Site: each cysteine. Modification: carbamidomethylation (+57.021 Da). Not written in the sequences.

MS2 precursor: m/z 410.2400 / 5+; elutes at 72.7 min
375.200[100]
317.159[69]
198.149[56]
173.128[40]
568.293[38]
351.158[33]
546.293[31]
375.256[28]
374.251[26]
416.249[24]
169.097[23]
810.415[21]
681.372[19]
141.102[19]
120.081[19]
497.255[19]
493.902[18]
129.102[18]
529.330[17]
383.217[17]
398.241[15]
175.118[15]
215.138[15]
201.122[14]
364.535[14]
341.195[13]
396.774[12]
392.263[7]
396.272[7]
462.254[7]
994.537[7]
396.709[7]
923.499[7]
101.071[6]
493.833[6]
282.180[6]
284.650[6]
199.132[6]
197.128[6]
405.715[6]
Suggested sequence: KISSIQSIVPALEIANAHR
Confidence in the match: confident, 99%
Calculated monoisotopic mass: 2046.1586 Da | Precursor error: +2.5 ppm | Cleavages seen: 11 of 18 | Measured neutral mass: 2046.164 Da
Interpreted peaks:
375.200[100] [unknown]
317.159[69] [unknown]
198.149[56] [unknown]
173.128[40] [unknown]
568.293[38] [y5]
351.158[33] [unknown]
546.293[31] [y10++]
375.256[28] [unknown]
374.251[26] [unknown]
416.249[24] [b4]
169.097[23] [unknown]
810.415[21] [y7]
681.372[19] [y6]
141.102[19] [unknown]
120.081[19] [unknown]
497.255[19] [y4]
493.902[18] [unknown]
129.102[18] [unknown]
529.330[17] [b5]
383.217[17] [y3]
398.241[15] [b4-H2O]
175.118[15] [y1]
215.138[15] [unknown]
201.122[14] [unknown]
364.535[14] [y10+++]
341.195[13] [y6++]
396.774[12] [unknown]
392.263[7] [unknown]
396.272[7] [unknown]
462.254[7] [y8++]
994.537[7] [y9]
396.709[7] [y7-H2O++]
923.499[7] [y8]
101.071[6] [Q immonium]
493.833[6] [unknown]
282.180[6] [internal-PAL]
284.650[6] [y5++]
199.132[6] [unknown]
197.128[6] [unknown]
405.715[6] [y7++]

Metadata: Origin (species): Homo sapiens. Proteins were digested with trypsin. Fragmentation was carried out by HCD.